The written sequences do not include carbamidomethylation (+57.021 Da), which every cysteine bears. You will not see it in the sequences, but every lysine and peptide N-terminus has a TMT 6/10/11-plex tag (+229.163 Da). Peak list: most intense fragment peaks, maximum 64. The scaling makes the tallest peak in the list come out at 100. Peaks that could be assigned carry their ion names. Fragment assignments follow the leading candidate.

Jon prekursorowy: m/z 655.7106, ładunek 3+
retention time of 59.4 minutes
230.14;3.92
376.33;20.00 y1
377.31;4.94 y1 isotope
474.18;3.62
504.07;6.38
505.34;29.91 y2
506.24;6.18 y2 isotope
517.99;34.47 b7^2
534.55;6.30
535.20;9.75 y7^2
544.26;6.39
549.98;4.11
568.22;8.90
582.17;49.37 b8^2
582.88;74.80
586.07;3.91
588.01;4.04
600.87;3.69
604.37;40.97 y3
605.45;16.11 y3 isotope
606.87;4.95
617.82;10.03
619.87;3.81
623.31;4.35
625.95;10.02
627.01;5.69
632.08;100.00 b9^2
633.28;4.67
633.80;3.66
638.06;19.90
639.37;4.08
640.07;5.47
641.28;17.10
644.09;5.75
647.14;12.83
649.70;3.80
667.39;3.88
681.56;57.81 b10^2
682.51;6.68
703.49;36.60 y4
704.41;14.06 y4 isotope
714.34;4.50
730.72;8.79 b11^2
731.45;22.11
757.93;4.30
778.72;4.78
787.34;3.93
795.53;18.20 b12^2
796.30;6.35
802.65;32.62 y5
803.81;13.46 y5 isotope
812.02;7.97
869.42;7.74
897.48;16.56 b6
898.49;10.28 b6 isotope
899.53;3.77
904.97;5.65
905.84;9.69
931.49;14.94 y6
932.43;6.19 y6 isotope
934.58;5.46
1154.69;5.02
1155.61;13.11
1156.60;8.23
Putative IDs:
1) EPLWAAHEVVVEK - 99%
Mods: only the fixed ones | Chemical formula: C86[13C]8H147N19[15N]2O24 | Monoisotopic mass: 1964.1137 Da | Explained intensity: 60% | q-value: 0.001 | Measured neutral mass: 1964.110 Da

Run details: Organism of origin: Mus musculus. Sample details: strain: embryonic stem cells; material: cells; extract: CAPTURE2.0 biotin pull-down (biotinylated dCas9 with MIR-targeting sgRNAs). Digestion was done with trypsin. Spectra from Orbitrap Eclipse, fragmentation method CID. Fragments were measured at unit resolution, so match them within 0.5 m/z.